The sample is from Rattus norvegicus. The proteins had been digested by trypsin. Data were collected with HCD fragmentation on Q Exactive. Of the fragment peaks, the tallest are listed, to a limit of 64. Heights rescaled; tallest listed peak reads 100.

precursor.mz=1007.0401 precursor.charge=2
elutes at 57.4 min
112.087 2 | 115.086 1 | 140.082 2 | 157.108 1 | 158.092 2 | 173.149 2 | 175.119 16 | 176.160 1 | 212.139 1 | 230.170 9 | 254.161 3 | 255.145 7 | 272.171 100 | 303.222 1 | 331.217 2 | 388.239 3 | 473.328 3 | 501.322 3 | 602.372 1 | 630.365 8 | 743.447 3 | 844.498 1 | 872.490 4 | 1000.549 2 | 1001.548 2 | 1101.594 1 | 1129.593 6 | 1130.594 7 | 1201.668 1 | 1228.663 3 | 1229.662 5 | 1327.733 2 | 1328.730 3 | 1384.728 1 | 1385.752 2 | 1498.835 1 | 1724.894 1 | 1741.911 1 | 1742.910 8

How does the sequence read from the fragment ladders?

In neutral form, the 2+ precursor at m/z 1007.0401 has a mass of 2012.066 Da.

b ions, from the N-terminus, starting at a proton (1.007):
b1 331.217: +330.210 = T with the terminal +229.16
b2 388.239: +57.022 = G
b3 501.322: +113.083 = L/I
b4 630.365: +129.043 = E
b5 743.447: +113.082 = L/I
b6 872.490: +129.043 = E
b7 1000.549: +128.059 = Q
b8 1129.593: +129.044 = E
b9 1228.663: +99.070 = V
b10 1327.733: +99.070 = V
b 1741.911: +414.178 = a gap of unknown composition
Whole peptide (MH+, less water) minus the last b ion: 253.15 = tentatively P + R, order unknown

That gives (+229.16)-TGLELEQEVV<gap 414.178><gap 253.15>; these steps do not settle the rest. Read L as L or I.

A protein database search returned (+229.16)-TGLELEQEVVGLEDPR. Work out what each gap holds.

Gap 414.178 -> GLED (414.175)
Gap 253.15 -> PR (253.154)
The peptide's calculated mass is 2012.063 Da.

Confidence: confident, 99%
Ion assignments:
175.119,y1
272.171,y2
331.217,b1
388.239,b2
501.322,b3
630.365,b4
743.447,b5
872.490,b6
1000.549,b7
1129.593,b8
1228.663,b9
1327.733,b10
1741.911,b14
157.108,y1-H2O
158.092,y1-NH3
254.161,y2-H2O
255.145,y2-NH3
303.222,a1
473.328,a3
602.372,a4
844.498,a6
1101.594,a8
112.087,imm(R-NH3)
230.170,whole tag
1001.548,b7 isotope
1130.594,b8 isotope